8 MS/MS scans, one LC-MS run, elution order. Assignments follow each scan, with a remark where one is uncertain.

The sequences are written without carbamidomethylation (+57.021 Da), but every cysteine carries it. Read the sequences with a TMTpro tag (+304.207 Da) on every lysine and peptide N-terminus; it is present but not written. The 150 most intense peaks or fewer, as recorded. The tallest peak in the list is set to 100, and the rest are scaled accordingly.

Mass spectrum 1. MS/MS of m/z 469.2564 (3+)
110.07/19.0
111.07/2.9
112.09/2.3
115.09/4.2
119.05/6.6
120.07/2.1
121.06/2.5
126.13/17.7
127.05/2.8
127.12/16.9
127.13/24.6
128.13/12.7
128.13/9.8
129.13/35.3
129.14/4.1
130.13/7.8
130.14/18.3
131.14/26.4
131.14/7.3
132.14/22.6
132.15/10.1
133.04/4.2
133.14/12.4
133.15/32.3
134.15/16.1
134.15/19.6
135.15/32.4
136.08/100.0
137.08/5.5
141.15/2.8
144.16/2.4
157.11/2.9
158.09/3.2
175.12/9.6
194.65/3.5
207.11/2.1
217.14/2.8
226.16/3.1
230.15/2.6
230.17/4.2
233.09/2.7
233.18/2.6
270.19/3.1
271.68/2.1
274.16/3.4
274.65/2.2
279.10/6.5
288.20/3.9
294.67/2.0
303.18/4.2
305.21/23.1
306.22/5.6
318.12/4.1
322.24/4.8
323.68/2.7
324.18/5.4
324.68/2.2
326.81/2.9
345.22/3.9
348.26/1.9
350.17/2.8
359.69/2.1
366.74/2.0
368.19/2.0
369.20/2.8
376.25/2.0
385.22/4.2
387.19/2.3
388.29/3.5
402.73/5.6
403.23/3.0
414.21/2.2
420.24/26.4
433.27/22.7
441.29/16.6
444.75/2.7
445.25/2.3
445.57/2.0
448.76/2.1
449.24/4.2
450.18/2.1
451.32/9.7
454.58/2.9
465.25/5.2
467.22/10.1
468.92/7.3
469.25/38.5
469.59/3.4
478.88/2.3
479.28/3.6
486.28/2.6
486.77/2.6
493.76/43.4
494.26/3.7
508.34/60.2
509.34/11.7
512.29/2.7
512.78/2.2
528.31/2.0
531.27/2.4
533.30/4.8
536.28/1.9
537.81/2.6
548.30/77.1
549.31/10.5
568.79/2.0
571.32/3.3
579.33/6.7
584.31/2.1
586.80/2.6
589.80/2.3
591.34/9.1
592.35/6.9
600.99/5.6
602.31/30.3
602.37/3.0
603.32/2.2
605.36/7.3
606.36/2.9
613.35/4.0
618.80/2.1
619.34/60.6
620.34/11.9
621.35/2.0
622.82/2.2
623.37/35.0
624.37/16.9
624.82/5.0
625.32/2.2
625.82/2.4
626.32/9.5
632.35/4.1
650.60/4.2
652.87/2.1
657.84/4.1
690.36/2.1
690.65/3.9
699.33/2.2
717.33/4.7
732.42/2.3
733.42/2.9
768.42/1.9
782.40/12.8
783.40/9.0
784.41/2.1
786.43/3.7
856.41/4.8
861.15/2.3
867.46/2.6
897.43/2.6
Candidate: QDAYDGK with an M+1 precursor
Certainty: 90%
Theoretical neutral mass: 1403.7542 Da
Intensity explained: 69%
Protein's organism: Homo sapiens
Observed mass: 1404.747 Da (M+1 peak)
Fragment assignments: 126.13 reporter, 127.12 reporter, 127.13 reporter, 128.13 reporter, 128.13 reporter, 129.13 reporter, 129.14 reporter, 130.13 reporter, 130.14 reporter, 131.14 reporter, 131.14 reporter, 132.14 reporter, 132.15 reporter, 133.14 reporter, 133.15 reporter, 134.15 reporter, 134.15 reporter, 135.15 reporter, 136.08 Y immonium, 137.08 Y immonium isotope, 226.16 y1++, 279.10 int YD, 303.18 y3-H2O++, 305.21 whole tag, 306.22 whole tag isotope, 433.27 b1, 451.32 y1, 468.92 prec+++, 469.25 prec+++ isotope, 469.59 prec+++ 2nd isotope, 508.34 y2, 509.34 y2 isotope, 531.27 b2-NH3, 548.30 b2, 549.31 b2 isotope, 591.34 a3, 592.35 a3 isotope, 602.31 b3-NH3, 603.32 b3-NH3 isotope, 605.36 y3-H2O, 606.36 y3-H2O isotope, 619.34 b3, 620.34 b3 isotope, 623.37 y3, 624.37 y3 isotope, 768.42 y4-H2O, 782.40 b4, 783.40 b4 isotope, 784.41 b4 2nd isotope, 786.43 y4, 897.43 b5

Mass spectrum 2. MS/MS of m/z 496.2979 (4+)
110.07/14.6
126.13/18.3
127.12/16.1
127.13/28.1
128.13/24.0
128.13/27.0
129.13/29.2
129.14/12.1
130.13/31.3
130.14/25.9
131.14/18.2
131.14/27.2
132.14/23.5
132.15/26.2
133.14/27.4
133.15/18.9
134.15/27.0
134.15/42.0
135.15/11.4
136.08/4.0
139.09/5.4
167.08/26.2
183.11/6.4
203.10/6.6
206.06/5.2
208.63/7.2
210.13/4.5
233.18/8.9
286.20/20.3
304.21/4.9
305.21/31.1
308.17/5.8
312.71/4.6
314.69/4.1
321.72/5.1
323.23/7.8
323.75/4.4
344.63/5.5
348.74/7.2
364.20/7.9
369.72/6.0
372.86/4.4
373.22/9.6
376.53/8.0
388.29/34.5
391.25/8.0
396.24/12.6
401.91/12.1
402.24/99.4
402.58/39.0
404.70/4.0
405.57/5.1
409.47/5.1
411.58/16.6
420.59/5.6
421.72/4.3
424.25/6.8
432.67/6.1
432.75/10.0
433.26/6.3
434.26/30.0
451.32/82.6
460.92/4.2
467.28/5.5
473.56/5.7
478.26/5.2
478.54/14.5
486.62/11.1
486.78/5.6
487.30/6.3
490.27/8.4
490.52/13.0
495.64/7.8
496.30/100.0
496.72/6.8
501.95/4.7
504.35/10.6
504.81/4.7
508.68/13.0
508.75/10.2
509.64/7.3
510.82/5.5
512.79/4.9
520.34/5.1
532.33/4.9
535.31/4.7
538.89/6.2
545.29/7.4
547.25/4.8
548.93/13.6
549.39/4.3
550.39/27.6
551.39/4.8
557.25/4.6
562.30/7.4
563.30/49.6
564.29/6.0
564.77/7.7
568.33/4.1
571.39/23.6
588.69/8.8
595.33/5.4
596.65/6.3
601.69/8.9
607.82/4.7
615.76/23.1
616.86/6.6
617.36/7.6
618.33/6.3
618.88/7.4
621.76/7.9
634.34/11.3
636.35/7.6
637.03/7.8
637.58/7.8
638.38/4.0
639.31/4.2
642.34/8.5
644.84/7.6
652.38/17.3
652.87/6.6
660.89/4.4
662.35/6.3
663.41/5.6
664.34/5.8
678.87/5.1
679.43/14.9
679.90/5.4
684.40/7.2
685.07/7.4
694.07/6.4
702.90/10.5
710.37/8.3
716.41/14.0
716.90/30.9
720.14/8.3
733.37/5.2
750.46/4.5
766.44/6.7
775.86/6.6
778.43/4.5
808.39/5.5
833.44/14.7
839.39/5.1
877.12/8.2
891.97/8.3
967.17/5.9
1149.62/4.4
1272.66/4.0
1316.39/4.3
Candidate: EEAKS[-18.0106]PAEVK
Certainty: 85%
Lower-ranked matches: other 15%
Theoretical neutral mass: 1981.1666 Da
Intensity explained: 41%
Protein's organism: Homo sapiens
Observed mass: 1981.162 Da
Fragment assignments: 126.13 reporter, 127.12 reporter, 127.13 reporter, 128.13 reporter, 128.13 reporter, 129.13 reporter, 129.14 reporter, 130.13 reporter, 130.14 reporter, 131.14 reporter, 131.14 reporter, 132.14 reporter, 132.15 reporter, 133.14 reporter, 133.15 reporter, 134.15 reporter, 134.15 reporter, 135.15 reporter, 305.21 whole tag, 434.26 b1, 451.32 y1, 535.31 a2, 545.29 b2-H2O, 550.39 y2, 551.39 y2 isotope, 563.30 b2, 568.33 b5++, 616.86 b6++, 634.34 b3, 652.38 b7++, 652.87 b7++ isotope, 679.43 y3, 716.90 b8++, 750.46 y4, 766.44 b9++

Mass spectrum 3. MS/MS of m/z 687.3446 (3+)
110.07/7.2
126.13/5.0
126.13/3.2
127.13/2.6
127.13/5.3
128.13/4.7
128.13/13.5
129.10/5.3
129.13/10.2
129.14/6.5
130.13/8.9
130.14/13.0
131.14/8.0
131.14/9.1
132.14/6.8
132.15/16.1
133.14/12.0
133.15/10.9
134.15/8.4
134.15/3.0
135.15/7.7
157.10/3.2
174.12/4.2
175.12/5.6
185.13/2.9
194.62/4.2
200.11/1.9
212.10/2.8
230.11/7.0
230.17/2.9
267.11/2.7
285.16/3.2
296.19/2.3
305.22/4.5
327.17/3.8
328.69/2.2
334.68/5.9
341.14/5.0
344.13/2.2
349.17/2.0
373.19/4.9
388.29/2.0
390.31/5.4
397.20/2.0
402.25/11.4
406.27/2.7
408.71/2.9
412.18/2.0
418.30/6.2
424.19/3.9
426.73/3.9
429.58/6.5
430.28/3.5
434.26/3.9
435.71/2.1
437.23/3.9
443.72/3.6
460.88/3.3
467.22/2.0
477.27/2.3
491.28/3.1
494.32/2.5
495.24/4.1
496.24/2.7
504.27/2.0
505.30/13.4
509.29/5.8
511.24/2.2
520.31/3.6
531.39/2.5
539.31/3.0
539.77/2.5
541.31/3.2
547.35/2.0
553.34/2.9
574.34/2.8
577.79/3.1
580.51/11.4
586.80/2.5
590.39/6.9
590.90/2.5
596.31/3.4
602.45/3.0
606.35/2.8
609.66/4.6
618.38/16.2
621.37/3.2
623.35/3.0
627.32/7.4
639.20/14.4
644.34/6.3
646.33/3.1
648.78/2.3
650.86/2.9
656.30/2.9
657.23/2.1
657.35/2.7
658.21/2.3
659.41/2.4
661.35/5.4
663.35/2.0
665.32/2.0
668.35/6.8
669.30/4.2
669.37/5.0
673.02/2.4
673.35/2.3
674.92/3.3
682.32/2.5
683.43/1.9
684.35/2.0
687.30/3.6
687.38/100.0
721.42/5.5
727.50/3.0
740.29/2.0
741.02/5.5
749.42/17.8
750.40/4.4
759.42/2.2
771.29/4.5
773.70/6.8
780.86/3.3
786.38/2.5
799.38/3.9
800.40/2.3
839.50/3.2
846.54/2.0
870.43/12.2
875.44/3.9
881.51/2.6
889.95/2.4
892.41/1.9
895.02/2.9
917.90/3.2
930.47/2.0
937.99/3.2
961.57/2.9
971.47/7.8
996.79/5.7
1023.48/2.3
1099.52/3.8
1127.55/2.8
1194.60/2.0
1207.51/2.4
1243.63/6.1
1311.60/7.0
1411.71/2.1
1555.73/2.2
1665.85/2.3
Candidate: AELMPDQTAMHEVQR
Certainty: 98%
Theoretical neutral mass: 2059.0151 Da
Intensity explained: 40%
Protein's organism: Homo sapiens
Observed mass: 2059.012 Da
Cleavage: one end was not made by the enzyme
Fragment assignments: 110.07 H immonium, 126.13 reporter, 126.13 reporter, 127.13 reporter, 127.13 reporter, 128.13 reporter, 128.13 reporter, 129.13 reporter, 129.14 reporter, 130.13 reporter, 130.14 reporter, 131.14 reporter, 131.14 reporter, 132.14 reporter, 132.15 reporter, 133.14 reporter, 133.15 reporter, 134.15 reporter, 134.15 reporter, 135.15 reporter, 175.12 y1, 305.22 whole tag, 334.68 y5++, 341.14 int PDQ, 402.25 y3, 435.71 y7++, 505.30 b2, 590.39 a3, 618.38 b3, 656.30 y11++, 668.35 y5, 721.42 a4, 749.42 b4, 799.38 y6, 870.43 y7, 971.47 y8, 1099.52 y9, 1243.63 b9-H2O, 1311.60 y11, 1555.73 y13

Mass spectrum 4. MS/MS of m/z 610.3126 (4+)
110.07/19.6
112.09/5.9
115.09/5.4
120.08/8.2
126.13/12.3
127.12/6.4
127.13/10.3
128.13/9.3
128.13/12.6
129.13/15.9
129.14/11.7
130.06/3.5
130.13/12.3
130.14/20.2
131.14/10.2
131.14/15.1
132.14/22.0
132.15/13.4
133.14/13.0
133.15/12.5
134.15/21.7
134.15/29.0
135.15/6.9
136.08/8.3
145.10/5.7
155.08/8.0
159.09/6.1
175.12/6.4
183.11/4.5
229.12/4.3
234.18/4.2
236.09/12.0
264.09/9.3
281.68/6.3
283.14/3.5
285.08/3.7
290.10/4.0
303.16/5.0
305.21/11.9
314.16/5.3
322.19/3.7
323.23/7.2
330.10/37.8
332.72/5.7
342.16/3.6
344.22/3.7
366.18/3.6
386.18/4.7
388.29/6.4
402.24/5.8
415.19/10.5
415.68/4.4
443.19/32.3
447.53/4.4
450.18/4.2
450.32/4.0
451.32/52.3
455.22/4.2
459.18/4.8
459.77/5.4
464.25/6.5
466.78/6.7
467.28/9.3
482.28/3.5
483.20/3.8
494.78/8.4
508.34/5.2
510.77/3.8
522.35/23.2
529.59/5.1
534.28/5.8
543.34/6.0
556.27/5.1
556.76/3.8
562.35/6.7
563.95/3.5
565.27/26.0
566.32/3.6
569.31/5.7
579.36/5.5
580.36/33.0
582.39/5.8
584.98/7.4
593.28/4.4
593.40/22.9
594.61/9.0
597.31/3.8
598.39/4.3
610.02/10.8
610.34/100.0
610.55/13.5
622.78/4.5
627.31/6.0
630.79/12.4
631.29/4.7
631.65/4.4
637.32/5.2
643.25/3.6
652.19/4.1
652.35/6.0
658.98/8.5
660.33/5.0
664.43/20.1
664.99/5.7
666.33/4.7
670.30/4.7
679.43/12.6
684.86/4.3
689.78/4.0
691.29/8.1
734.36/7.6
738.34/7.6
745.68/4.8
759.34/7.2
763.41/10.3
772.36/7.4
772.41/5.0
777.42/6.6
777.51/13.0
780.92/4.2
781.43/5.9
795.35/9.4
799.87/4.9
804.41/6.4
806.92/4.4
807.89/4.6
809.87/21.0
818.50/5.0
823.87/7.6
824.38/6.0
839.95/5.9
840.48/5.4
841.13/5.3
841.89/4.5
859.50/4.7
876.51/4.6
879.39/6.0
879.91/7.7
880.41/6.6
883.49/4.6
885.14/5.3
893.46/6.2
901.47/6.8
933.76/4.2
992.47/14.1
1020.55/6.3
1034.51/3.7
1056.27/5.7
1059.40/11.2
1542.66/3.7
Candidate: NDANCIHMVDN[+0.9840]GIVEK
Certainty: 90%
Theoretical neutral mass: 2437.2227 Da
Intensity explained: 37%
Protein's organism: Homo sapiens
Observed mass: 2437.221 Da
Fragment assignments: 110.07 H immonium, 126.13 reporter, 127.12 reporter, 127.13 reporter, 128.13 reporter, 128.13 reporter, 129.13 reporter, 129.14 reporter, 130.13 reporter, 130.14 reporter, 131.14 reporter, 131.14 reporter, 132.14 reporter, 132.15 reporter, 133.14 reporter, 133.15 reporter, 134.15 reporter, 134.15 reporter, 135.15 reporter, 281.68 y2-H2O++, 305.21 whole tag, 451.32 y1, 483.20 int HMVD, 534.28 b2, 556.27 b7-H2O++, 556.76 b7-NH3++, 562.35 y2-H2O, 565.27 b7++, 580.36 y2, 630.79 b8++, 631.29 b8++ isotope, 679.43 y3, 795.35 b11++, 823.87 b12++, 879.39 b5, 880.41 b5 isotope, 992.47 b6

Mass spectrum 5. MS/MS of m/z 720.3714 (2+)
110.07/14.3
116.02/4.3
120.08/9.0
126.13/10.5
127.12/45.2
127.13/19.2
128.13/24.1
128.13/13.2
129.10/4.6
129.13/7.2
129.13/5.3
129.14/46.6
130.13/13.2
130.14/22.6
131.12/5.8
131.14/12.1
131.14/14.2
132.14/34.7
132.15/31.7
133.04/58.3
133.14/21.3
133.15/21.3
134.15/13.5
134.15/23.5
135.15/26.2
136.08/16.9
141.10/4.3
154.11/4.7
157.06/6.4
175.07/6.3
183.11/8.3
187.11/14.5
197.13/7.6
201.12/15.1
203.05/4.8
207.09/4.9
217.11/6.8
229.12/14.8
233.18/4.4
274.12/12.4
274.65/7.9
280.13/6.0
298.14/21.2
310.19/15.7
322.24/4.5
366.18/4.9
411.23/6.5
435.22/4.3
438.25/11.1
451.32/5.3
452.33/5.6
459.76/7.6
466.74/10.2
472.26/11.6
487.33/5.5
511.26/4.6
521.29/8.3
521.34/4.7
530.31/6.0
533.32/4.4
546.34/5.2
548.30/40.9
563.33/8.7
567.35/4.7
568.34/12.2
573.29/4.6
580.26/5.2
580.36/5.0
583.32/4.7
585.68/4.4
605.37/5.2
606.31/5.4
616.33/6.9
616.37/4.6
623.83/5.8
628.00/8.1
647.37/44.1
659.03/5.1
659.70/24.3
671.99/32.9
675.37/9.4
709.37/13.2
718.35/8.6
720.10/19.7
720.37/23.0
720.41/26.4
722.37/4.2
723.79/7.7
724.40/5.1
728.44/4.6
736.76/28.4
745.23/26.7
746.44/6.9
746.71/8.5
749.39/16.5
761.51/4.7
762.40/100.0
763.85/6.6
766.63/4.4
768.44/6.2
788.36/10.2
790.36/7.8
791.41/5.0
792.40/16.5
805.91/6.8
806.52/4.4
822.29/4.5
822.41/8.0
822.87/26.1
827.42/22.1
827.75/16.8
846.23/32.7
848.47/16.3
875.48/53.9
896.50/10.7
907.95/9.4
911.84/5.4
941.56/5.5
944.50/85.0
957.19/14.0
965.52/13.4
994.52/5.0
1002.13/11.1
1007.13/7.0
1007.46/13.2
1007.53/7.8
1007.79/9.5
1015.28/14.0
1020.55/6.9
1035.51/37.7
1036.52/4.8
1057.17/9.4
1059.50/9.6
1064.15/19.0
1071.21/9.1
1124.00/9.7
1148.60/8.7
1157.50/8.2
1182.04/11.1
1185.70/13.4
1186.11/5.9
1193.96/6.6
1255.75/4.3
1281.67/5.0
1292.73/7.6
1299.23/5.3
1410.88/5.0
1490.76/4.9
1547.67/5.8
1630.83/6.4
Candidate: QDVDLCLVSS
Certainty: 99%
Theoretical neutral mass: 1438.7298 Da
Intensity explained: 38%
Protein's organism: Homo sapiens
Observed mass: 1438.728 Da
Cleavage: one end was not made by the enzyme
Fragment assignments: 126.13 reporter, 127.12 reporter, 127.13 reporter, 128.13 reporter, 128.13 reporter, 129.13 reporter, 129.13 reporter, 129.14 reporter, 130.13 reporter, 130.14 reporter, 131.14 reporter, 131.14 reporter, 132.14 reporter, 132.15 reporter, 133.04 C(cam) immonium, 133.14 reporter, 133.15 reporter, 134.15 reporter, 134.15 reporter, 135.15 reporter, 175.07 y2-H2O, 548.30 b2, 647.37 b3, 762.40 b4, 875.48 b5, 1035.51 b6, 1036.52 b6 isotope, 1148.60 b7

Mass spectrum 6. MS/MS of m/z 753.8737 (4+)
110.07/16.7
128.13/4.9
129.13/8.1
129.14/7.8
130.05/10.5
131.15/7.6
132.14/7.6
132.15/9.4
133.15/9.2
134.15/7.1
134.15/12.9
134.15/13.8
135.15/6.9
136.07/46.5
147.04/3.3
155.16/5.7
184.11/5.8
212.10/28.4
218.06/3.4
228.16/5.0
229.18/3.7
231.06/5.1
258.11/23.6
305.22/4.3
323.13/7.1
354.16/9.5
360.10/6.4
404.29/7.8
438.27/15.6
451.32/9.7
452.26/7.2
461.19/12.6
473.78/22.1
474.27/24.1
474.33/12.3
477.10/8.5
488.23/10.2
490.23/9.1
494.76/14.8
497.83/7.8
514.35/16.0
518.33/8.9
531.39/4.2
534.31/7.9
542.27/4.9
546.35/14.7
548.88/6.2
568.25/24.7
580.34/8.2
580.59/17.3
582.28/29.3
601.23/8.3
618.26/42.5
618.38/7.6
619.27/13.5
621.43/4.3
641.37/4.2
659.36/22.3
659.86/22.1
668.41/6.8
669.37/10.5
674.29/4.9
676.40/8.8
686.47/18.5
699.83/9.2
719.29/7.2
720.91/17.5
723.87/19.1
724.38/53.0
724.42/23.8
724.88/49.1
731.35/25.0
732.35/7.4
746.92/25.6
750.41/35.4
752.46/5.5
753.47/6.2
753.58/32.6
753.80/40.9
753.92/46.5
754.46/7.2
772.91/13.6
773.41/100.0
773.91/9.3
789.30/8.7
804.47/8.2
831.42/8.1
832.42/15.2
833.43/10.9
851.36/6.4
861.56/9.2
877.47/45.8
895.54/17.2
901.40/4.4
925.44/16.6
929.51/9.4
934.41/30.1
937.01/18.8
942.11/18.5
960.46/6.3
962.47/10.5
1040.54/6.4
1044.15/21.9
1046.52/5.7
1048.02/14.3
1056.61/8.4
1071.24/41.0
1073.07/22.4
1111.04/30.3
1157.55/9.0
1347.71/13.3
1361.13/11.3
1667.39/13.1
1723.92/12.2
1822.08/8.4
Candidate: ALGYHTQELEVYQELSDLPGECR with an M+1 precursor
Certainty: 90%
Theoretical neutral mass: 3010.4667 Da
Intensity explained: 33%
Protein's organism: Homo sapiens
Observed mass: 3011.466 Da (M+1 peak)
Fragment assignments: 110.07 H immonium, 128.13 reporter, 129.13 reporter, 129.14 reporter, 131.15 reporter, 132.14 reporter, 132.15 reporter, 133.15 reporter, 134.15 reporter, 134.15 reporter, 134.15 reporter, 135.15 reporter, 136.07 Y immonium, 474.27 b6++, 546.35 b3, 601.23 y5-NH3, 618.26 y5, 619.27 y5 isotope, 659.36 b9++, 659.86 b9++ isotope, 723.87 b10++, 724.38 b10++ isotope, 724.88 b10++ 2nd isotope, 731.35 y6, 732.35 y6 isotope, 773.41 b11++, 773.91 b11++ isotope, 929.51 b6-H2O

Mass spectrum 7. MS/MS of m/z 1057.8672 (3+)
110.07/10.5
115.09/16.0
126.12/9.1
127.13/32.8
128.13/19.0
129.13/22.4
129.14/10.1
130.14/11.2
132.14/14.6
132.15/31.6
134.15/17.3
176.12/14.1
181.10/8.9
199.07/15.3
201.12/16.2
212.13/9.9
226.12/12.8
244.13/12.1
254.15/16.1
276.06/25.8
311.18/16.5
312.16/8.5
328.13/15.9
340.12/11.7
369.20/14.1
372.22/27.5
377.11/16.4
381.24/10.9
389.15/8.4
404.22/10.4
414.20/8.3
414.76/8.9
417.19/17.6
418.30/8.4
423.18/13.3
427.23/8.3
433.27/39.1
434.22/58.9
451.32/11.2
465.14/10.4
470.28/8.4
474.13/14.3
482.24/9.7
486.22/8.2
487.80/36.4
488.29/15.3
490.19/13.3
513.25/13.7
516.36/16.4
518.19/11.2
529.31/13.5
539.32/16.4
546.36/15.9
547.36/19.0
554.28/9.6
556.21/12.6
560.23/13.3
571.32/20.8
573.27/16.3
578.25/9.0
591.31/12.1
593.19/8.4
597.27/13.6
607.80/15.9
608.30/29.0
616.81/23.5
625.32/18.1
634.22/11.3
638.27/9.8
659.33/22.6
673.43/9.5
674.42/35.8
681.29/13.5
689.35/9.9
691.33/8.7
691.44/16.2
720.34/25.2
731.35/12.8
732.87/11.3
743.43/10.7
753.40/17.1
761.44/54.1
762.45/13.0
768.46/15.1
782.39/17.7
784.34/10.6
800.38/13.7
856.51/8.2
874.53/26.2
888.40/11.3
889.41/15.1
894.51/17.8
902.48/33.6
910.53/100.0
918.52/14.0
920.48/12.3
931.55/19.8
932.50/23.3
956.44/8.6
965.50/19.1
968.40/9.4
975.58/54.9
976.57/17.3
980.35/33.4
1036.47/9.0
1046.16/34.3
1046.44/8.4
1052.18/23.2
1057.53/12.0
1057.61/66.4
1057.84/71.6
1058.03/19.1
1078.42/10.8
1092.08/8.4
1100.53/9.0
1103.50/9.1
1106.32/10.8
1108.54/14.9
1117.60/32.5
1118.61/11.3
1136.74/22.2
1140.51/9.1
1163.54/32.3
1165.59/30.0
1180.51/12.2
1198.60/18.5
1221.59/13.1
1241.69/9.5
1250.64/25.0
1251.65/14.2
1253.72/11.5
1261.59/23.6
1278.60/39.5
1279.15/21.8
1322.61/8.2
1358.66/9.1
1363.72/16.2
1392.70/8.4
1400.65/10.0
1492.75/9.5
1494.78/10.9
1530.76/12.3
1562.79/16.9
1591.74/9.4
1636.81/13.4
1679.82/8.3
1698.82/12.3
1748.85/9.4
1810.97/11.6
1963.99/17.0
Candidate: QLQSLTCDLESLRGTNESLERQ[+0.9840]MR with an M+2 precursor
Certainty: 60%
Lower-ranked matches: QLQSLTCDLESLRGTN[+0.9840]ESLERQMR with an M+2 precursor 20%; other 20%
Observed mass: 3170.580 Da (M+2 peak)
Fragment assignments (first sequence): 126.12 reporter, 127.13 reporter, 128.13 reporter, 129.13 reporter, 129.14 reporter, 130.14 reporter, 132.14 reporter, 132.15 reporter, 134.15 reporter, 377.11 int TCD, 389.15 int CDL, 433.27 b1, 518.19 int CDLE, 546.36 b2, 547.36 b2 isotope, 573.27 y9-H2O++, 591.31 y4, 674.42 b3, 720.34 y5, 743.43 b4-H2O, 761.44 b4, 762.45 b4 isotope, 856.51 b5-H2O, 874.53 b5, 975.58 b6, 1117.60 b7-H2O, 1118.61 b7-H2O isotope, 1163.54 y9, 1250.64 b8, 1251.65 b8 isotope, 1363.72 b9, 1492.75 b10, 1562.79 b11-NH3

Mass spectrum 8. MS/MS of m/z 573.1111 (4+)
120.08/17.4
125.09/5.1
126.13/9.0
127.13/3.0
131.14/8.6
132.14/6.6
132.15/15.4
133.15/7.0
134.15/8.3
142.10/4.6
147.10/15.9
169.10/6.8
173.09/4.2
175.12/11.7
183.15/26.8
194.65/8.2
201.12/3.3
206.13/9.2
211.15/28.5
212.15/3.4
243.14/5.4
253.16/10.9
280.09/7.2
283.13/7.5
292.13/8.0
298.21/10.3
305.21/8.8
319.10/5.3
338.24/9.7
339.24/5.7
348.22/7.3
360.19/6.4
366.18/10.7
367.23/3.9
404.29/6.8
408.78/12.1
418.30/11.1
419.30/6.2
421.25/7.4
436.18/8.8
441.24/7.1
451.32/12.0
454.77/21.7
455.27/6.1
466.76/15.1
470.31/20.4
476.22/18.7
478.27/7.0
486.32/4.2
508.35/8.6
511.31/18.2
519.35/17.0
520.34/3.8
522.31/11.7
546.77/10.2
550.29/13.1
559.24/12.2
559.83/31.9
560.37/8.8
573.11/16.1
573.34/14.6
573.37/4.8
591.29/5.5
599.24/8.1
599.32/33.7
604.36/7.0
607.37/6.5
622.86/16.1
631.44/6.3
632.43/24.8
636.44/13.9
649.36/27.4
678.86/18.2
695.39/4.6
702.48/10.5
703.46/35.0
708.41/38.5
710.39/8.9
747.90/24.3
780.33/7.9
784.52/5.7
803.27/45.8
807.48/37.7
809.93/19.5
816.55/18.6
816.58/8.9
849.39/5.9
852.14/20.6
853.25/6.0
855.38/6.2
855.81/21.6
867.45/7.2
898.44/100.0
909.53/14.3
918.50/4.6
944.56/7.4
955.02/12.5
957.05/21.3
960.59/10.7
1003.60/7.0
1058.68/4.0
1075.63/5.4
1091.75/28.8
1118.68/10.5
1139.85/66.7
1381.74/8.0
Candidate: ITIALLEIPLTVTHPVVR
Certainty: 99%
Theoretical neutral mass: 2288.4156 Da
Intensity explained: 29%
Protein's organism: Homo sapiens
Observed mass: 2288.415 Da
Cleavage: one end was not made by the enzyme
Fragment assignments: 126.13 reporter, 127.13 reporter, 131.14 reporter, 132.14 reporter, 132.15 reporter, 133.15 reporter, 134.15 reporter, 175.12 y1, 298.21 int IAL, 305.21 whole tag, 418.30 b1, 454.77 y8++, 455.27 y8++ isotope, 470.31 y4, 511.31 y9++, 519.35 b2, 559.83 y10++, 573.11 prec++++, 607.37 y5, 632.43 b3, 703.46 b4, 708.41 y6, 807.48 y7, 816.55 b5, 1003.60 y9-H2O, 1058.68 b7, 1118.68 y10

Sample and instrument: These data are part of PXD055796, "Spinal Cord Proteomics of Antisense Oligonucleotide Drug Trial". The biological material was derived from Homo sapiens. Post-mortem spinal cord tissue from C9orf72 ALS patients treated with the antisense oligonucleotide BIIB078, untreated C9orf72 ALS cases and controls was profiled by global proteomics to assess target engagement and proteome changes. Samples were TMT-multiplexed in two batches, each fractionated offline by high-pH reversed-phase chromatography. Experimental condition: run type: fraction series; material: spinal cord tissue; extract: high-pH reversed-phase peptide fraction; fraction: 55. Proteins were cut into peptides with trypsin. Spectra were acquired by HCD fragmentation; the instrument was Orbitrap Astral.